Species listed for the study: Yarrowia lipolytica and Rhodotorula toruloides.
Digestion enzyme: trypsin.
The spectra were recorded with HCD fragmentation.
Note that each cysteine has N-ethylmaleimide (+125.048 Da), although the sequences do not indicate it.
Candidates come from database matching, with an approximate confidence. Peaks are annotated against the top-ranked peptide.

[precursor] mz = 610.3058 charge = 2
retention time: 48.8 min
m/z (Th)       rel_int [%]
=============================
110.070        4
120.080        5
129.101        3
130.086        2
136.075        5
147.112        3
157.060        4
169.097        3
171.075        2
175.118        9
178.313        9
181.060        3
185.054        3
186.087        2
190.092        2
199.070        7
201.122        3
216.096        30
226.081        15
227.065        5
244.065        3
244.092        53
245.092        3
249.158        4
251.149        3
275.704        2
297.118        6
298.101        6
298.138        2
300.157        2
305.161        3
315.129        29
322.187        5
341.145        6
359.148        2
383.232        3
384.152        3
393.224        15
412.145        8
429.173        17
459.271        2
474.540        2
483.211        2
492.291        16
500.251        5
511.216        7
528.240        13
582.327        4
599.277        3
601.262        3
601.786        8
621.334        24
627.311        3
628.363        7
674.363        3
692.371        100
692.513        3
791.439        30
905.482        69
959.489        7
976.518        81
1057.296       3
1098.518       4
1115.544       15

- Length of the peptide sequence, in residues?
  Number of residues: 11.

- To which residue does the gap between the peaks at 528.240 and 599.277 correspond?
  Between the peaks lies a gap of 71.037, matching alanine (A), for which the residue mass is 71.037.

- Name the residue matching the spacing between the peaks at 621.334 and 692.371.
  Measured gap 71.037 versus residue mass 71.037: a match to alanine (A).

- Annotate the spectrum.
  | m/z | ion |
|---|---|
| 175.118 | y1 |
| 322.187 | y2 |
| 393.224 | y3 |
| 492.291 | y4 |
| 621.334 | y5 |
| 692.371 | y6 |
| 791.439 | y7 |
| 905.482 | y8 |
| 976.518 | y9 |
| 244.092 | b2 |
| 315.129 | b3 |
| 429.173 | b4 |
| 528.240 | b5 |
| 599.277 | b6 |
| 305.161 | y2-NH3 |
| 674.363 | y6-H2O |
| 959.489 | y9-NH3 |
| 226.081 | b2-H2O |
| 227.065 | b2-NH3 |
| 297.118 | b3-H2O |
| 298.101 | b3-NH3 |
| 412.145 | b4-NH3 |
| 511.216 | b5-NH3 |
| 216.096 | a2 |
| 601.786 | prec-NH3^2+ |
| 186.087 | int. AN |
| 300.157 | int. VAE |
| 120.080 | immonium F |

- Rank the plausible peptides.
  #1 NEANVAEVAFR (99%)

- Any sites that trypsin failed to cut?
  The peptide contains none.